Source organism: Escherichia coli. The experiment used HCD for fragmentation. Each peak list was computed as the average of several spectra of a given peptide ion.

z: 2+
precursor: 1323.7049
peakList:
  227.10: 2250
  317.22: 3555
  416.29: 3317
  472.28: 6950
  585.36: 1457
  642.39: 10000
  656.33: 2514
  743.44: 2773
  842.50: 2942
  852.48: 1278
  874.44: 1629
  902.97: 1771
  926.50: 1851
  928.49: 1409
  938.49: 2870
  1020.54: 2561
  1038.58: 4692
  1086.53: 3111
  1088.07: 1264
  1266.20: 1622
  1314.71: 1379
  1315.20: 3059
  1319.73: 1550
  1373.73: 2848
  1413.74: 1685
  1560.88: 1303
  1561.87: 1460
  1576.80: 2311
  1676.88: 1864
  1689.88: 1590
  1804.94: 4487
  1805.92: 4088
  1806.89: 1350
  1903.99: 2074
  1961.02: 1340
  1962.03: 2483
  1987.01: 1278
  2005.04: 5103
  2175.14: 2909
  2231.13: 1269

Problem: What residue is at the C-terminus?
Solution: Lysine, symbol K.

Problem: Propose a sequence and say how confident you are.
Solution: {"DAVLGDFRPDLTLYLDVTPEVGLK": "99%"}

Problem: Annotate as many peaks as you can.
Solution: [(317.22, "y3"), (416.29, "y4"), (642.39, "y6"), (743.44, "y7"), (842.50, "y8"), (1560.88, "y14"), (1038.58, "y18^2"), (1266.20, "y23^2"), (874.44, "b8"), (1086.53, "b10"), (1413.74, "b13"), (1576.80, "b14"), (1689.88, "b15"), (1804.94, "b16"), (902.97, "b16^2"), (1903.99, "b17"), (2005.04, "b18"), (2231.13, "b20"), (1987.01, "b18-18"), (1314.71, "prec-18^2"), (1315.20, "prec-17^2"), (227.10, "internal-PE"), (1561.87, "y14 isotope"), (1805.92, "b16 isotope")]

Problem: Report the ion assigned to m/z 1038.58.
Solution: It is y18^2 at m/z 1038.58: the last 18 residues (FRPDLTLYLDVTPEVGLK), charge 2+.

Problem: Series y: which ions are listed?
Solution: y3, y4, y6, y7, y8, y14, y18 and y23.

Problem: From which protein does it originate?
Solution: Thymidylate kinase (tmk, P0A720), residues 125 to 148.